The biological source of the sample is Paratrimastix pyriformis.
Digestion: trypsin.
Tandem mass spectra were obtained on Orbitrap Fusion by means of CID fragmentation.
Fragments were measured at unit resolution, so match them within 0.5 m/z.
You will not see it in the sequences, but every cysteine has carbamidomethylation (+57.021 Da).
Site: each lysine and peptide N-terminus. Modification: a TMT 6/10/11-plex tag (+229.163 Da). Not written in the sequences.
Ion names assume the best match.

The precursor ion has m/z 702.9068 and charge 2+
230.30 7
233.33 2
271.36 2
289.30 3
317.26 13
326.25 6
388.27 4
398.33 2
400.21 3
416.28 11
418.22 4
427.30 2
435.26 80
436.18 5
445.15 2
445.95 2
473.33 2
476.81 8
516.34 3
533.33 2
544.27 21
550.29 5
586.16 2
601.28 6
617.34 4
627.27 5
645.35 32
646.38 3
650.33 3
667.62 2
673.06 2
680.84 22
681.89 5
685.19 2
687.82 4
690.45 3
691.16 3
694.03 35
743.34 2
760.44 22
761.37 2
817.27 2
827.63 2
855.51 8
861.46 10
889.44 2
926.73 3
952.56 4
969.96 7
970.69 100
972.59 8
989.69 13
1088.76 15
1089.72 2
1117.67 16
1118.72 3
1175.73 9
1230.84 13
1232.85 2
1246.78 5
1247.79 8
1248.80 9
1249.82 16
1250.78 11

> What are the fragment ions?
{"b7": 970.69, "y3": 435.26, "precursor-H2O++": 694.03, "b4": 645.35, "y6": 760.44, "b3": 544.27, "b8": 1117.67, "y9": 1088.76, "y8": 989.69, "b9": 1230.84, "b1": 317.26, "b2": 416.28, "y7": 861.46, "b6": 855.51, "y8-NH3": 972.59, "y3 isotope": 436.18, "y4": 550.29, "b4-H2O": 627.27, "y3-NH3": 418.22, "a4": 617.34, "a2": 388.27, "b7-H2O": 952.56, "a1": 289.30, "a3": 516.34, "b8 isotope": 1118.72, "y6-NH3": 743.34, "y4-NH3": 533.33, "y9 isotope": 1089.72, "y6 isotope": 761.37, "b2-H2O": 398.33}

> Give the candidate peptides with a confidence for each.
  SVQTPLDFIR (99%)

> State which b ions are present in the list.
b1, b2, b3, b4, b6, b7, b8 and b9.

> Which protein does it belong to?
Succinate-semialdehyde dehydrogenase, mitochondrial (PAPYR_1330, A0ABQ8UZC9), residues 456 to 465; the same sequence is also encoded elsewhere (other genes: 2).